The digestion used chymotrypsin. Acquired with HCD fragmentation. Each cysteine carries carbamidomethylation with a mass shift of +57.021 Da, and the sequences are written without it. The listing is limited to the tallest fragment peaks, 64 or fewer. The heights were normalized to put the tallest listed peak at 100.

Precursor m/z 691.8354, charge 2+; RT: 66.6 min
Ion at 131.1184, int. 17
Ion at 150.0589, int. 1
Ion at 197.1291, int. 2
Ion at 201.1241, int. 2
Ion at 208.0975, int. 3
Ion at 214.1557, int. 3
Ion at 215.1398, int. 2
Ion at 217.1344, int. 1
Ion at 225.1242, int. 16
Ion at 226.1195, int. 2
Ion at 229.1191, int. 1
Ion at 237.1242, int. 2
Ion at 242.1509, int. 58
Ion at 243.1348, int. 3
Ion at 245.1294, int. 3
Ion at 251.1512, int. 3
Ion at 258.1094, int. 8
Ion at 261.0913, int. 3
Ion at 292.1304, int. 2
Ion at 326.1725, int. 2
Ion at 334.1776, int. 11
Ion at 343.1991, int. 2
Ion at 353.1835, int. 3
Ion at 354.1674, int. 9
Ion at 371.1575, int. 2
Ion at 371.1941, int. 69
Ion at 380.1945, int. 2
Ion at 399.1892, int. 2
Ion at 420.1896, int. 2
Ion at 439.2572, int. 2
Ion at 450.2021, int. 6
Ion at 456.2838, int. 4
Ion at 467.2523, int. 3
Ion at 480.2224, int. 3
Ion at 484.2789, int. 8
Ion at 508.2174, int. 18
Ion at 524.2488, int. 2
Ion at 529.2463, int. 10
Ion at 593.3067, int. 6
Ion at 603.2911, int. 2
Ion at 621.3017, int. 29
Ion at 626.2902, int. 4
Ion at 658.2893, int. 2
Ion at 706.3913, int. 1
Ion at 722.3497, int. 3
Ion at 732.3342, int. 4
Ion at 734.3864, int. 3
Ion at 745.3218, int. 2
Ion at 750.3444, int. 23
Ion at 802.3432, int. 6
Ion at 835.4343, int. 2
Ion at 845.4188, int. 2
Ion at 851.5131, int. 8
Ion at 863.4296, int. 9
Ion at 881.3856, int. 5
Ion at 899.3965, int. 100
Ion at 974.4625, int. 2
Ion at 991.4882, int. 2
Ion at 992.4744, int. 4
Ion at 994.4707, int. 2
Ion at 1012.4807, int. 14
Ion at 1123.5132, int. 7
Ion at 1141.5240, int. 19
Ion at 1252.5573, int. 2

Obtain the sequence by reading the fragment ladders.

The precursor, m/z 691.8354 with charge state 2+, has neutral mass 1381.656 Da.

Reading from the C-terminal end, the y series starts at water plus a proton (19.018):
y1 150.0589: +131.0411 = M
y ion 529.2463: +379.1874 = a stretch of undetermined residues
y ion 658.2893: +129.0430 = E
y ion 745.3218: +87.0325 = S
y ion 802.3432: +57.0214 = G
y ion 899.3965: +97.0533 = P
y ion 1012.4807: +113.0842 = L/I
y ion 1141.5240: +129.0433 = E
Intact peptide (MH+) less the final y ion: 241.14 = a gap that may be L/I + Q (this step gives no order)

Stepping through the b ions from the N-terminus, beginning from a proton (1.007):
b2 242.1509: +241.1436 = a gap that may be L/I + Q (this step gives no order)
b3 371.1941: +129.0432 = E
b4 484.2789: +113.0848 = L/I
b ion 991.4882: +507.2093 = a stretch of undetermined residues
Whole peptide (MH+, less water) minus the last b ion: 373.16 = a stretch of undetermined residues

Across the two ladders, b 991.4882 to the complement of y 529.2463: 137.06 = H
Across the two ladders, b 991.4882 to the complement of y 150.0589: 242.12 = a gap that may be E + L/I, or K + N (this step gives no order)

These steps get as far as [gap 241.1436]ELPGSEH[gap 242.12]M, leaving the gaps open. Leu and Ile weigh the same, so both are written L.

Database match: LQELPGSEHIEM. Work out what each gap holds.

LQ weighs 241.143, for the gap of 241.1436.
IE weighs 242.127, for the gap of 242.12.
The peptide's calculated mass is 1381.655 Da.

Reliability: secure
Ions assigned: 899.3965 [y8], 371.1941 [b3], 242.1509 [b2], 621.3017 [internal PGSEHI], 1141.5240 [y10], 508.2174 [internal PGSEH], 225.1242 [b2-NH3], 1012.4807 [y9], 529.2463 [y4], 354.1674 [b3-NH3], 484.2789 [b4], 258.1094 [internal QE], 1123.5132 [y10-H2O], 450.2021 [y8²⁺], 802.3432 [y7], 881.3856 [y8-H2O], 456.2838 [a4], 626.2902 [y11-H2O²⁺], 467.2523 [b4-NH3], 214.1557 [a2], 243.1348 [internal EL], 353.1835 [b3-H2O], 261.0913 [y2-H2O], 251.1512 [internal HI], 974.4625 [b9-NH3], 380.1945 [internal EHI], 1252.5573 [y11-NH3], 371.1575 [internal PGSE], 745.3218 [y6], 343.1991 [a3], 215.1398 [internal EL-CO], 658.2893 [y5], 994.4707 [y9-H2O], 991.4882 [b9], 150.0589 [y1]